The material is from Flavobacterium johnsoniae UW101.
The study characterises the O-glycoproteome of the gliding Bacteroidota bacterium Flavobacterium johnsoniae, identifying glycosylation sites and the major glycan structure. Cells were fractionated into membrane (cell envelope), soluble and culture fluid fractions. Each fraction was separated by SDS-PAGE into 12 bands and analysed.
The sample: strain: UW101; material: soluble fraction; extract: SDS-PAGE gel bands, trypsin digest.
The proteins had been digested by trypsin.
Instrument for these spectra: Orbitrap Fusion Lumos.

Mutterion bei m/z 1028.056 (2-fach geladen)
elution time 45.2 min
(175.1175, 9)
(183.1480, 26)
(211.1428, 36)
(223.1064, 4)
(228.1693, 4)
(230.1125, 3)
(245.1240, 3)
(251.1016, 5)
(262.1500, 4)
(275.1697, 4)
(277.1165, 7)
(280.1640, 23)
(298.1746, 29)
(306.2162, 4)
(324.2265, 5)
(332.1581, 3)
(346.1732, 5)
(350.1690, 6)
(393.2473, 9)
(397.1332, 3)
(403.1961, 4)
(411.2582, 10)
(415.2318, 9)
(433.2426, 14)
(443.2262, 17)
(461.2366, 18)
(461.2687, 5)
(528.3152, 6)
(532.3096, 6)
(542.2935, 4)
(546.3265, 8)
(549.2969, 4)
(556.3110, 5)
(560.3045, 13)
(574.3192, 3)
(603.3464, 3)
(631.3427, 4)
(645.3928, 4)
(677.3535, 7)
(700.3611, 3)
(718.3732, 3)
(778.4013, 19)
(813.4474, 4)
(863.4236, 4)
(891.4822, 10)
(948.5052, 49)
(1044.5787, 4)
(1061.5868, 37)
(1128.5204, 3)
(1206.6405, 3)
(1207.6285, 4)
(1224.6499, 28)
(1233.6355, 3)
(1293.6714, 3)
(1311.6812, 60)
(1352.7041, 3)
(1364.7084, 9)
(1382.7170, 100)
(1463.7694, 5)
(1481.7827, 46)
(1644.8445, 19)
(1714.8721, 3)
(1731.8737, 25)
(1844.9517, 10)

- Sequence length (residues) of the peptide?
  The peptide has 19 residues.

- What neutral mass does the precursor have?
  It comes to 2054.097 Da, via (m/z − 1.00728) × 2.

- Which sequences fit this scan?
  IPLSYVASYLGITQSSLSR - very high

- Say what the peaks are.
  {"y1": 175.1175, "y2": 262.1500, "y5": 549.2969, "y6": 677.3535, "y7": 778.4013, "y8": 891.4822, "y9": 948.5052, "y10": 1061.5868, "y11": 1224.6499, "y12": 1311.6812, "y13": 1382.7170, "y14": 1481.7827, "y15": 1644.8445, "y16": 1731.8737, "y17": 1844.9517, "b2": 211.1428, "b3": 324.2265, "b4": 411.2582, "b5": 574.3192, "y2-NH3": 245.1240, "y11-H2O": 1206.6405, "y11-NH3": 1207.6285, "y12-H2O": 1293.6714, "y13-H2O": 1364.7084, "y14-H2O": 1463.7694, "b3-H2O": 306.2162, "b4-H2O": 393.2473, "b5-H2O": 556.3110, "b8-H2O": 813.4474, "a2": 183.1480, "a5": 546.3265, "int. SY-CO": 223.1064, "int. TQ": 230.1125, "int. SY": 251.1016, "int. PLS-H2O": 280.1640, "int. PLS": 298.1746, "int. SYV-H2O": 332.1581, "int. SYV": 350.1690, "int. PLSY": 461.2366, "int. PLSYV": 560.3045, "int. PLSYVA": 631.3427}